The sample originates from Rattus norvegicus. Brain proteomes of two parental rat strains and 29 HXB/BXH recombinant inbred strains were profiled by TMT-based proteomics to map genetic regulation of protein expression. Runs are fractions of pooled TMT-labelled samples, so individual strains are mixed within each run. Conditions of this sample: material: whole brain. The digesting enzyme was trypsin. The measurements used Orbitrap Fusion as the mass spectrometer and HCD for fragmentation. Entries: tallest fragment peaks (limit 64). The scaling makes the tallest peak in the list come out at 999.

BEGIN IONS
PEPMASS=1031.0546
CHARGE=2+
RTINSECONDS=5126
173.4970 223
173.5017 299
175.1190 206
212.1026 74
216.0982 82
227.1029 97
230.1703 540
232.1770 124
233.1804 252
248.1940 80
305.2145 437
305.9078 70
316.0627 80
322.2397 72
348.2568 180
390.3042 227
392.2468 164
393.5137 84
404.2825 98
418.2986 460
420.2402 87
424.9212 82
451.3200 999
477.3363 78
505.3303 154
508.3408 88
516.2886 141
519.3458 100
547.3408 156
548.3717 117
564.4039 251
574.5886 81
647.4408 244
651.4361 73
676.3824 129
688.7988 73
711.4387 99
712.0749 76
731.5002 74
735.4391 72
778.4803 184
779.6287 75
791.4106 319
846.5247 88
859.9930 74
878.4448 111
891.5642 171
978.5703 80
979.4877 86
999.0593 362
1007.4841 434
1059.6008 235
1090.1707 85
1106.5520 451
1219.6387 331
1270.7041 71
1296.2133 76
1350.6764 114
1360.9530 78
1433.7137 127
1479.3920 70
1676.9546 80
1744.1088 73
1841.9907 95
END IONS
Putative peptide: [+304.2071]-IEEDSEVLMM[+15.9949]IK[+304.2071]
Confidence in the match: 99%
Chemical formula: C77[13C]14H155N15[15N]4O29S2 | Calculated monoisotopic mass: 2060.1031 Da | Intensity explained: 54% | Bond coverage: 11 of 11 | Source protein: Protein CutA (Cuta, Q6MGD0) | Position in protein: 111-122 | Organism: Rattus norvegicus | Order not shown by the fragments: none
What each peak is: 451.3200 -> y1, 418.2986 -> b1, 1106.5520 -> b7, 305.2145 -> tag ion, 1007.4841 -> b6, 999.0593 -> prec-CH4SO 2+, 1219.6387 -> b8, 791.4106 -> b4, 564.4039 -> y2, 647.4408 -> y3-CH4SO, 390.3042 -> a1, 778.4803 -> y4-CH4SO, 891.5642 -> y5-CH4SO, 547.3408 -> b2, 676.3824 -> b3, 1433.7137 -> b10-CH4SO, 1350.6764 -> b9, 878.4448 -> b5, 519.3458 -> a2, 711.4387 -> y3, 979.4877 -> a6, 1270.7041 -> y8